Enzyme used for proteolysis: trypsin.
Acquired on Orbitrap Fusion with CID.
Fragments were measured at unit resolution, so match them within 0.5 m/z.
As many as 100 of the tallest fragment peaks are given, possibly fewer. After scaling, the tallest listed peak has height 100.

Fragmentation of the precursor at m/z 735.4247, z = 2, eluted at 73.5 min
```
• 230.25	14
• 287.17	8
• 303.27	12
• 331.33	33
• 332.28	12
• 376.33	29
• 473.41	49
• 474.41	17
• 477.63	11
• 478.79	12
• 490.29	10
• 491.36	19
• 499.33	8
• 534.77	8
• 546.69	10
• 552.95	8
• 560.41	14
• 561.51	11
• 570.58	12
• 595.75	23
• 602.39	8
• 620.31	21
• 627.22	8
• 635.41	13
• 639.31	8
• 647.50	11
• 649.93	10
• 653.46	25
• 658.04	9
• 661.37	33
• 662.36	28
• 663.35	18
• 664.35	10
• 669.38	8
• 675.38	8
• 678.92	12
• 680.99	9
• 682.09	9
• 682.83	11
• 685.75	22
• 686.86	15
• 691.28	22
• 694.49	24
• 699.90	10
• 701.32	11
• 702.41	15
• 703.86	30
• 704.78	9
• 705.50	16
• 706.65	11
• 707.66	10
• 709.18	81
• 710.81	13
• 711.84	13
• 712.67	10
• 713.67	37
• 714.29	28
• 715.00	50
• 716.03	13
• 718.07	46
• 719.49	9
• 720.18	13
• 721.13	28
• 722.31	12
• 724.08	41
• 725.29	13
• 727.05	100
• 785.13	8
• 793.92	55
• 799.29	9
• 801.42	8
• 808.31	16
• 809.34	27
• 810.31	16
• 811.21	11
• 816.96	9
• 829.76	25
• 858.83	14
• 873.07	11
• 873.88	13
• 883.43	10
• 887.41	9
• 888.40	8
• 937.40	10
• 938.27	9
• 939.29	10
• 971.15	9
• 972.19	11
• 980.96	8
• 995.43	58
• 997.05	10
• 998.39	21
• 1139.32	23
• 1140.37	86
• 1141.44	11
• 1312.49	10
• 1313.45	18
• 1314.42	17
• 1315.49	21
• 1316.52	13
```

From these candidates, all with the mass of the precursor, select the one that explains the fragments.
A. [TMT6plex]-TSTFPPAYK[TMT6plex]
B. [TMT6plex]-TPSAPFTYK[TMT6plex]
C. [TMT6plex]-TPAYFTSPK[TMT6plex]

[TMT6plex]-TPAYFTSPK[TMT6plex], labeled C. Looking at matched b and y ions, we get 5 for A, 4 for B and 13 for C.

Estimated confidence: 0.99
Fragment assignments:
  303.27 a1
  331.33 b1 or y4++
  376.33 y1
  473.41 y2
  474.41 y2 13C
  499.33 b3
  560.41 y3
  661.37 y4
  808.31 y5
  809.34 b5
  810.31 b5 13C